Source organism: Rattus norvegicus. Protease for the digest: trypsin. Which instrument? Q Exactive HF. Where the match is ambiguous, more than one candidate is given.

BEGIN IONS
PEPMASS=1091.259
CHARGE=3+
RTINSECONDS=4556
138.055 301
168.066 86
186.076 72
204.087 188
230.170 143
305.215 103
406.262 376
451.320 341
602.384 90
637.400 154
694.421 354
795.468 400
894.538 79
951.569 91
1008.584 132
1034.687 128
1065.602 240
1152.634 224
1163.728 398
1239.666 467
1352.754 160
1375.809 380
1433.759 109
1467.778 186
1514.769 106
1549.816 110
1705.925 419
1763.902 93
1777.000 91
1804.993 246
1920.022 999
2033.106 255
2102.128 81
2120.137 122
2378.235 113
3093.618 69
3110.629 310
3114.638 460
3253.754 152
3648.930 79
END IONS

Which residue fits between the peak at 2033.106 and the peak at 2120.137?
Taking the difference yields 87.031, in agreement with serine (S), residue mass 87.032.

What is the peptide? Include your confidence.
(+304.21)-TPVK(+304.21)EPN(+0.98)SENVDISSGGGVTGWK(+304.21) (prob. 0.90); (+304.21)-TPVK(+304.21)EPNSEN(+0.98)VDISSGGGVTGWK(+304.21) (prob. 0.10)
Localization is not certain.

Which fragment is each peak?
305.22 is tag ion, 406.26 is b1, 451.32 is y1, 602.38 is b3, 637.40 is y2, 694.42 is y3, 795.47 is y4, 894.54 is y5, 1008.58 is y7, 1034.69 is b4, 1065.60 is y8, 1152.63 is y9, 1163.73 is b5, 1239.67 is y10, 1352.75 is y11, 1375.81 is b7, 1433.76 is y22 2+, 1467.78 is y12, 1549.82 is y13-NH3, 1705.93 is b10, 1777.00 is a11, 1804.99 is b11, 1920.02 is b12, 2033.11 is b13, 2102.13 is b14-H2O, 2120.14 is b14, 2378.24 is b18

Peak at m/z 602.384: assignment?
What appears at m/z 602.384 is b3, namely the first 3 residues (TPV), charge 1+.

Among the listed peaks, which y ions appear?
y1, y2, y3, y4, y5, y7, y8, y9, y10, y11, y12 and y22.